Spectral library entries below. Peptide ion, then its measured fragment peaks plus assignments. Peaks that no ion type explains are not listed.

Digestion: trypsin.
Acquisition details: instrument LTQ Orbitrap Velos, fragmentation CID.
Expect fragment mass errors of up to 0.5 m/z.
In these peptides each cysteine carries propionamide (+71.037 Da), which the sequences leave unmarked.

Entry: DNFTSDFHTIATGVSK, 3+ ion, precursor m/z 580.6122
212.06=2 (b2-H2O)
230.00=10 (b2)
360.13=3 (b3-NH3)
377.09=5 (b3)
457.31=6 (y9++)
461.16=7 (b4-NH3)
462.26=1 (b4-NH3 isotope)
478.21=4 (b4)
504.33=8 (y14+++)
530.85=24 (y10++)
562.31=10 (y6)
588.28=3 (y11++)
631.96=76 (y12++)
662.22=3 (b6-H2O)
682.48=100 (y13++)
747.07=13 (y14-H2O++)
756.05=97 (y14++)
776.49=2 (y8)
809.39=3 (b7-H2O)
Estimated confidence: almost certain

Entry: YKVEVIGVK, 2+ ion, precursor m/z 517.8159
292.15=17 (b2)
303.25=3 (y3)
391.27=8 (b3)
416.36=4 (y4)
508.48=49 (precursor-H2O++)
619.39=2 (b5)
644.47=25 (y6)
645.46=5 (y6 isotope)
732.54=2 (b6)
743.53=100 (y7)
744.57=20 (y7 isotope)
888.57=5 (b8)
889.62=2 (b8 isotope)
Estimated confidence: almost certain

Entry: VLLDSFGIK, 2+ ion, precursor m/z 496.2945
185.10=12 (a2)
213.12=16 (b2)
326.32=2 (b3)
390.29=4 (y7++)
441.28=2 (b4)
446.73=2 (y8++)
487.38=3 (precursor-H2O++)
551.35=3 (y5)
666.39=17 (y6)
667.39=1 (y6 isotope)
779.51=100 (y7)
780.48=9 (y7 isotope)
845.50=2 (b8)
892.56=4 (y8)
Estimated confidence: almost certain

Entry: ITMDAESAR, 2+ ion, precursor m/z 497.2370
187.11=8 (a2)
197.06=2 (b2-H2O)
215.08=16 (b2)
328.14=6 (b3-H2O)
333.19=7 (y3)
390.21=16 (y7++)
440.76=8 (y8++)
443.26=1 (b4-H2O)
461.24=7 (b4)
462.26=13 (y4)
463.31=1 (y4 isotope)
488.35=51 (precursor-H2O++)
514.26=2 (b5-H2O)
532.17=3 (b5)
533.30=12 (y5)
534.31=1 (y5 isotope)
643.33=2 (b6-H2O)
648.37=30 (y6)
649.40=4 (y6 isotope)
661.36=3 (b6)
779.39=100 (y7)
780.37=18 (y7 isotope)
880.46=16 (y8)
881.51=3 (y8 isotope)
Estimated confidence: almost certain

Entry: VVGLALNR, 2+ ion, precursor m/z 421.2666
171.08=16 (a2)
199.06=19 (b2)
256.09=3 (b3)
289.13=3 (y2)
341.21=10 (a4)
369.21=12 (b4)
371.76=3 (y7++)
402.24=12 (y3)
403.25=1 (y3 isotope)
412.37=13 (precursor-H2O++)
440.21=7 (b5)
473.28=27 (y4)
474.28=3 (y4 isotope)
553.37=4 (b6)
586.38=4 (y5)
643.40=100 (y6)
644.42=14 (y6 isotope)
742.48=2 (y7)
Estimated confidence: almost certain